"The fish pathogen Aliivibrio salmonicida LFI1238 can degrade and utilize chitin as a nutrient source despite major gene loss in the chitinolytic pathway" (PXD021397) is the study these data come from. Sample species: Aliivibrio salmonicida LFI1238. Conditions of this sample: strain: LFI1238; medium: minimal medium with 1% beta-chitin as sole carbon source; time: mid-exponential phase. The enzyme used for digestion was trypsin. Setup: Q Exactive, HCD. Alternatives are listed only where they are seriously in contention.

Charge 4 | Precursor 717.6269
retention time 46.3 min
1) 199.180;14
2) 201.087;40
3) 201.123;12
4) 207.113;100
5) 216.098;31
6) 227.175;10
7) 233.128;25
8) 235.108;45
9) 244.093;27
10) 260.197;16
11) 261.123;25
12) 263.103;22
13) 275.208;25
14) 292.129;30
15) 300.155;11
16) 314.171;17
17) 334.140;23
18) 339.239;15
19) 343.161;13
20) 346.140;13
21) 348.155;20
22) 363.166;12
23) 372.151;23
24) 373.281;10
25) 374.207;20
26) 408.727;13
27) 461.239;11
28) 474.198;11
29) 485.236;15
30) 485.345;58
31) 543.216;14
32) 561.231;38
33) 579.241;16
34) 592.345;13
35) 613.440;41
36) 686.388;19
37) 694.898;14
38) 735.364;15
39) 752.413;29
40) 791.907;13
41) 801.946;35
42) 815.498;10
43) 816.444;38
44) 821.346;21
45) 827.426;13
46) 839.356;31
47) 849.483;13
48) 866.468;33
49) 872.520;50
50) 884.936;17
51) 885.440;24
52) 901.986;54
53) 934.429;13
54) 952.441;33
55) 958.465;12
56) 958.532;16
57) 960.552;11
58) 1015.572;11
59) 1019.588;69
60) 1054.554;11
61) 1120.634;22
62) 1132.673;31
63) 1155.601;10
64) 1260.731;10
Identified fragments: [(275.208, "y2 +KK"), (485.345, "y4 +PI"), (613.440, "y5 +K"), (815.498, "y7 +SD"), (872.520, "y8 +G"), (1019.588, "y9 +F"), (1132.673, "y10 +L"), (1260.731, "y11 +Q"), (694.898, "y12++ +Q"), (752.413, "y13++ +D"), (801.946, "y14++ +V"), (866.468, "y15++ +E"), (901.986, "y16++ +A"), (958.532, "y17++ +L"), (201.087, "b2 +EA"), (579.241, "b5 +YQS"), (839.356, "b7 +PY"), (952.441, "b8 +L"), (686.388, "y12-NH3++"), (346.140, "b3-H2O"), (474.198, "b4-H2O"), (561.231, "b5-H2O"), (821.346, "b7-H2O"), (934.429, "b8-H2O"), (199.180, "internal LL-CO"), (207.113, "internal AY-CO"), (216.098, "internal QS"), (227.175, "internal LL"), (233.128, "internal PY-CO"), (235.108, "internal AY"), (244.093, "internal DQ"), (261.123, "internal PY"), (292.129, "internal YQ"), (300.155, "internal AEV"), (314.171, "internal LAE"), (339.239, "internal KPI"), (343.161, "internal VDQ"), (348.155, "internal SPY"), (363.166, "internal AYQ"), (372.151, "internal DQQ"), (374.207, "internal PYL"), (461.239, "internal SPYL"), (485.236, "internal DQQL")]
Suggested sequence: EAYQSPYLLAEVDQQLFGSDKPIKK
Confidence in the match: confident
PTMs: none; Chemical formula: C131H203N31O41; Calculated mass: 2866.4753 Da; Mass error: +1.1 ppm; From protein: tRNA-dihydrouridine(20/20a) synthase (dusA, B6ELM1); Position in protein: 241-265; Organism: Aliivibrio salmonicida; Measured neutral mass: 2866.478 Da; Order taken from the database: E1-A2, Y3-S5, P6-Y7, S19-D20, P22-I23